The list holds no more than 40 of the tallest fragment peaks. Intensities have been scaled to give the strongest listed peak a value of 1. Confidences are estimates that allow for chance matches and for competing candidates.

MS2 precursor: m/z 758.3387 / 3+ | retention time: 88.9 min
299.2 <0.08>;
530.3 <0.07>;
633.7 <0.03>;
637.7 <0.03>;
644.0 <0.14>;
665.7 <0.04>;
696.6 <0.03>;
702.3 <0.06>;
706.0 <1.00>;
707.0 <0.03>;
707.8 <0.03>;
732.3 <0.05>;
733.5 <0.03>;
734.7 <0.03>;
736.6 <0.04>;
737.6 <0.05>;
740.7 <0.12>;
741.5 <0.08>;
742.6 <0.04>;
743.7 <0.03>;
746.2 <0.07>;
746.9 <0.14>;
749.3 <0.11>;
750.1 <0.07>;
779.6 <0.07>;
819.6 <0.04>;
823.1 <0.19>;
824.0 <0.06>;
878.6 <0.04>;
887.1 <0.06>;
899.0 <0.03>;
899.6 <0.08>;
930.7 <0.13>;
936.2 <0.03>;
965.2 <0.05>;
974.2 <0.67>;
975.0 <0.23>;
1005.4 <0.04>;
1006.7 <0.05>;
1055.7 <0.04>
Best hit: YYSSQSGDEMTSLKD[Carbamidomethyl]YVSR, 0.30; or YYSSQSGDEM[Carbamidomethyl]TSLKDYVSR, 0.15; or YYSSQSGDEMTSLK[Carbamidomethyl]DYVSR, 0.10; or YYSSQSGD[Carbamidomethyl]EMTSLKDYVSR, 0.10
Neutral mass: 2271.994 Da
Peak identities (best match): 974.2 [y17++] | 823.1 [y14++] | 644.0 [y17-H2O+++ or y17-NH3+++] | 930.7 [y16++] | 299.2 [a2+] | 779.6 [y13++] | 887.1 [y15++] | 1055.7 [y18++]

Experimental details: Derived from Magallana gigas. Conditions of this sample: material: gill mitochondria; extract: phosphoprotein-enriched mitochondrial proteins. Proteins were cut into peptides with trypsin. Fragmentation = CID. The fragment scans are low resolution (about ±0.5 m/z).